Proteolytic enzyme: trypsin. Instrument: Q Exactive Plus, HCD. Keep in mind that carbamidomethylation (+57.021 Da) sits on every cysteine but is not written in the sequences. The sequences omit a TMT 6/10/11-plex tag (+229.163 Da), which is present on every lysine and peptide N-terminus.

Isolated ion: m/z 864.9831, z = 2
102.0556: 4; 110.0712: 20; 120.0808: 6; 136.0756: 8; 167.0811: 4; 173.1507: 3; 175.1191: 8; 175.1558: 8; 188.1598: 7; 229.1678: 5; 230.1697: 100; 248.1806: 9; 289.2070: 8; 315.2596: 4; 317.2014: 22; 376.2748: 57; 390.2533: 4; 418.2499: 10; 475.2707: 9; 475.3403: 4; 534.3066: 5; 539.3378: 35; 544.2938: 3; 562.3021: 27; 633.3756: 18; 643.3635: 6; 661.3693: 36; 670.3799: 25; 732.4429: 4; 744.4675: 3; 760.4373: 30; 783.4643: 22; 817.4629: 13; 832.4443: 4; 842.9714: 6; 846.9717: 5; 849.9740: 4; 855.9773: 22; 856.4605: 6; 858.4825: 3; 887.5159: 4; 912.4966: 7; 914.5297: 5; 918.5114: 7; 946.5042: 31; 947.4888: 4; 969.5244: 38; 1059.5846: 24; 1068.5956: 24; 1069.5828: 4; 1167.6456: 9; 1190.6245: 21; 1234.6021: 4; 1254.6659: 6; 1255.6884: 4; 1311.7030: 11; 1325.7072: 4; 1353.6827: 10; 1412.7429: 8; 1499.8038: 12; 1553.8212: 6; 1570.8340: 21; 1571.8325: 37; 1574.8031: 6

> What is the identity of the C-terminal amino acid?
It is lysine (K).

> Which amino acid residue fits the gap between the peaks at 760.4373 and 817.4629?
gap=57.0256; residue=glycine (G); residue mass=57.0215

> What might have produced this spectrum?
STGSVVGELMYK
Reliability: 99%

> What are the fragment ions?
y1	376.2748
y2	539.3378
y3	670.3799
y4	783.4643
y5	912.4966
y6	969.5244
y7	1068.5956
y8	1167.6456
y10	1311.7030
y11	1412.7429
b1	317.2014
b2	418.2499
b3	475.2707
b4	562.3021
b5	661.3693
b6	760.4373
b7	817.4629
b8	946.5042
b9	1059.5846
b10	1190.6245
b11	1353.6827
b4-H2O	544.2938
b5-H2O	643.3635
a1	289.2070
a2	390.2533
a4	534.3066
a5	633.3756
a6	732.4429
a8	918.5114
parent-H2O^2+	855.9773
parent-NH3^2+	856.4605
Imm-E	102.0556
Imm-Y	136.0756
intact tag	230.1697

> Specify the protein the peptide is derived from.
Solute carrier family 25 member 12 (SLC25A12, A0A8V0ZPU4), residues 361 to 372.

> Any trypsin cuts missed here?
Missed sites: 0.